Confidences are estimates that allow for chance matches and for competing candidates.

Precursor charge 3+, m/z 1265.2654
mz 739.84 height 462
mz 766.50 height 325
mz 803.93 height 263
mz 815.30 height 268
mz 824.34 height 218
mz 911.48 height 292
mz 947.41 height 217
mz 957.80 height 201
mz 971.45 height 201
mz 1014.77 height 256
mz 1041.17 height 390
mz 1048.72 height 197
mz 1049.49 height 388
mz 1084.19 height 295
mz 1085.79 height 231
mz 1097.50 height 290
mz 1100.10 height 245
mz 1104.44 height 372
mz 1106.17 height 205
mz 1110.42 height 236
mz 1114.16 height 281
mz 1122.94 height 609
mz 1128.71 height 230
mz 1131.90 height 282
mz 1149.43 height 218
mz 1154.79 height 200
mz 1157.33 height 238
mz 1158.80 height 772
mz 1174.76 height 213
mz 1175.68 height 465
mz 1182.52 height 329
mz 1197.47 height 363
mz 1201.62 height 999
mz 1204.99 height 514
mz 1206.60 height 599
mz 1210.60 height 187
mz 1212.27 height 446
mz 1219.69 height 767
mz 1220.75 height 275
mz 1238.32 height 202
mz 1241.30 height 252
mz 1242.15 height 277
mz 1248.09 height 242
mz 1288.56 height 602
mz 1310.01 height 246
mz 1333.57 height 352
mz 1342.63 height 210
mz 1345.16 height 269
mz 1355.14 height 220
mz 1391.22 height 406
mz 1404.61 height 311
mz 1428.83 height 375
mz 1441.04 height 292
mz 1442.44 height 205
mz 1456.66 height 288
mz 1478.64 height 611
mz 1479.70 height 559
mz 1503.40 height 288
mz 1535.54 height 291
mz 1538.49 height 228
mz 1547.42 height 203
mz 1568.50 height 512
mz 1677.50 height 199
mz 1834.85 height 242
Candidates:
1) (tmtpro)-SEGSTPADGLPGEAAEDDLAGAPALSQASSGTC(cam)FPR: fairly high
Formula: C152[13C]7H250N42[15N]2O61S; Explained intensity: 42%; Bonds covered: 10 of 35; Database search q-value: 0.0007; Species: Homo sapiens; Precursor neutral mass: 3792.774 Da; Stretches of unproven order: S1-T5, P6-D8, G9-L10, P11-A20, P23-L25, Q27-A28, S30-R36
Peak labels:
mz 739.84 height 462 annotation y14²⁺
mz 766.50 height 325 annotation b5
mz 803.93 height 263 annotation y16²⁺
mz 815.30 height 268 annotation ?
mz 824.34 height 218 annotation y7
mz 911.48 height 292 annotation y8
mz 947.41 height 217 annotation ?
mz 957.80 height 201 annotation ?
mz 971.45 height 201 annotation ?
mz 1014.77 height 256 annotation ?
mz 1041.17 height 390 annotation ?
mz 1048.72 height 197 annotation ?
mz 1049.49 height 388 annotation b8
mz 1084.19 height 295 annotation ?
mz 1085.79 height 231 annotation b20-H2O²⁺
mz 1097.50 height 290 annotation ?
mz 1100.10 height 245 annotation ?
mz 1104.44 height 372 annotation ?
mz 1106.17 height 205 annotation ?
mz 1110.42 height 236 annotation y10
mz 1114.16 height 281 annotation b21-H2O²⁺
mz 1122.94 height 609 annotation b21²⁺
mz 1128.71 height 230 annotation ?
mz 1131.90 height 282 annotation ?
mz 1149.43 height 218 annotation ?
mz 1154.79 height 200 annotation ?
mz 1157.33 height 238 annotation ?
mz 1158.80 height 772 annotation b22²⁺
mz 1174.76 height 213 annotation ?
mz 1175.68 height 465 annotation ?
mz 1182.52 height 329 annotation ?
mz 1197.47 height 363 annotation y11
mz 1201.62 height 999 annotation b10-H2O
mz 1204.99 height 514 annotation ?
mz 1206.60 height 599 annotation ?
mz 1210.60 height 187 annotation ?
mz 1212.27 height 446 annotation ?
mz 1219.69 height 767 annotation b10
mz 1220.75 height 275 annotation b10 iso1
mz 1238.32 height 202 annotation ?
mz 1241.30 height 252 annotation ?
mz 1242.15 height 277 annotation ?
mz 1248.09 height 242 annotation ?
mz 1288.56 height 602 annotation y26²⁺
mz 1310.01 height 246 annotation ?
mz 1333.57 height 352 annotation b26-H2O²⁺
mz 1342.63 height 210 annotation b26²⁺
mz 1345.16 height 269 annotation ?
mz 1355.14 height 220 annotation ?
mz 1391.22 height 406 annotation ?
mz 1404.61 height 311 annotation ?
mz 1428.83 height 375 annotation ?
mz 1441.04 height 292 annotation ?
mz 1442.44 height 205 annotation b28²⁺
mz 1456.66 height 288 annotation ?
mz 1478.64 height 611 annotation y14
mz 1479.70 height 559 annotation y14 iso1
mz 1503.40 height 288 annotation ?
mz 1535.54 height 291 annotation ?
mz 1538.49 height 228 annotation ?
mz 1547.42 height 203 annotation ?
mz 1568.50 height 512 annotation ?
mz 1677.50 height 199 annotation ?
mz 1834.85 height 242 annotation ?

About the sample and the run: Derived from Homo sapiens. Experimental condition: material: retina (macular punch inferior to fovea); mixed in multiplex: post-mortem interval 12 h and 18 h, 7 donors; fraction: high pH fraction 17% acetonitrile. Digestion enzyme: trypsin. Acquisition details: instrument Orbitrap Eclipse, fragmentation CID. Fragment tolerance: 0.5 m/z.